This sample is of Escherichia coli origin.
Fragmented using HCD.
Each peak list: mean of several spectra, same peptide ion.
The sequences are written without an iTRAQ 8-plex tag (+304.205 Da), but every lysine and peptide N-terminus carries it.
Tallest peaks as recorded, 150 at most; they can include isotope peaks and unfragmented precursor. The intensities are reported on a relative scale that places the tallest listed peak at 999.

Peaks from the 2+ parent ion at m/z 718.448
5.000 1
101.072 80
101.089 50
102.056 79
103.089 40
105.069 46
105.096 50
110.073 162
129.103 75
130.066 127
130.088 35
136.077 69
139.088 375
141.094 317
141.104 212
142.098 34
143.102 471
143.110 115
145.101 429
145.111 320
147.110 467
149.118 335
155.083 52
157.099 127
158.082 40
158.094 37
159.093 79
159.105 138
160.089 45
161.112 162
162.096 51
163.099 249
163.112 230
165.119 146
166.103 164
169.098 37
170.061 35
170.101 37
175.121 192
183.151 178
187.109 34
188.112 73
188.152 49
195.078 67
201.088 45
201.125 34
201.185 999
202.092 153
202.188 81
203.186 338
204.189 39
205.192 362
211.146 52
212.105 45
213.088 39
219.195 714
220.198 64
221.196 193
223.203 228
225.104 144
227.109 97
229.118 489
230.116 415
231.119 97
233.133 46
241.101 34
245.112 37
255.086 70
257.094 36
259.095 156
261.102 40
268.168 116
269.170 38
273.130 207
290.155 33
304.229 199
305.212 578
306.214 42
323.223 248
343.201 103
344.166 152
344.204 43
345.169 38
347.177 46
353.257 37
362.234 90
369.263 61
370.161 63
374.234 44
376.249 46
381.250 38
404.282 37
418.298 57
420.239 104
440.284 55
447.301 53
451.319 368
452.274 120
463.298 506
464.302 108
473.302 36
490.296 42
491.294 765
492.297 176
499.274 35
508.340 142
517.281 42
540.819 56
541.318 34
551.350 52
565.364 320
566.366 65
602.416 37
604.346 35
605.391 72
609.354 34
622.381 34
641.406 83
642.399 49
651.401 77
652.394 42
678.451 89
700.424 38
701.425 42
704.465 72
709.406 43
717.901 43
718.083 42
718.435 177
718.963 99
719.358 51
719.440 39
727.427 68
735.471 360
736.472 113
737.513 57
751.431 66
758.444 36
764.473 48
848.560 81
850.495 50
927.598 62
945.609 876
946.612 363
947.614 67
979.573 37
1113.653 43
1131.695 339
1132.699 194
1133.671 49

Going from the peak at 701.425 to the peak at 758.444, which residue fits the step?
The observed gap, 57.019, agrees with the residue mass of glycine (G), 57.021.

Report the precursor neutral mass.
Multiplying (m/z − 1.00728) by 2 gives a neutral mass of 1434.881 Da.

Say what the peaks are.
945.61  y7
491.29  b1
305.21  whole tag
463.30  a1
451.32  y1
946.61  y7 isotope
735.47  y5
565.36  y3
492.30  b1 isotope
508.34  y2
268.17  internal PIG
736.47  y5 isotope
464.30  a1 isotope
678.45  y4
848.56  y6
159.09  immonium W
947.61  y7 2nd isotope
566.37  y3 isotope
701.43  b3
306.21  whole tag isotope
381.25  internal PIGL
269.17  internal PIG isotope
758.44  b4
473.30  y7^2

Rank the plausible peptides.
WPIGLGGK
Probability correct: 0.99

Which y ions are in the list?
y1, y2, y3, y4, y5, y6 and y7.

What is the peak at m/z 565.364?
m/z 565.364 is y3: the last 3 residues (GGK), charge 1+.

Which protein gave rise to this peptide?
Phosphate-binding protein PstS (pstS, P0AG82), residues 193 to 200.